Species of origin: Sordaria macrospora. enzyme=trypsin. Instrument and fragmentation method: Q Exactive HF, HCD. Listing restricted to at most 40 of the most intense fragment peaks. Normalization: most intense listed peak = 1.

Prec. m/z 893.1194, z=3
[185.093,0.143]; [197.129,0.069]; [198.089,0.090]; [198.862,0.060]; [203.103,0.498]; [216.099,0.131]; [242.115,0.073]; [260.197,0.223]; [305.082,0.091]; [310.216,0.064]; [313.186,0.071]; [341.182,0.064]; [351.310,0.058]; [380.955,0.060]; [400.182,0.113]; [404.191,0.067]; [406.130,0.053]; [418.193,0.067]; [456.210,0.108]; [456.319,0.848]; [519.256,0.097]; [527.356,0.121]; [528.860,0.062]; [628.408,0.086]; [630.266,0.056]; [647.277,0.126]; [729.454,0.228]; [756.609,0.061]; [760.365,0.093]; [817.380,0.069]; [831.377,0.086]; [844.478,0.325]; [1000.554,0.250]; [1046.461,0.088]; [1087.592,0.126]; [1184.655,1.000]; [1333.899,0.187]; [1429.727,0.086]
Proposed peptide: TTSQPGNYNTLASGTPSGVDTTAPVIK (90%)
Elemental formula: C114H185N31O43
Precursor error: +4.5 ppm
Share of listed intensity explained: 75%
Protein match: Uncharacterized protein (SMACR_06091, A0A8S8ZSS7)
Organism: Sordaria macrospora
Precursor neutral mass: 2676.336 Da
Residues whose order the peaks leave open: S3-Q4, P5-T15, S17-V19, P24-V25, I26-K27
Peak annotations:
ion	m/z
b2-H2O	185.093
int. PV	197.129
int. SQ-H2O	198.089
b2	203.103
int. SQ	216.099
int. PSG	242.115
y2	260.197
int. PVI	310.216
int. PSGV	341.182
b4-H2O	400.182
b4	418.193
int. PSGVD	456.210
y4	456.319
y5	527.356
y6	628.408
int. PGNYNT	647.277
y7	729.454
y8	844.478
b10-H2O	1046.461
y11	1087.592
y12	1184.655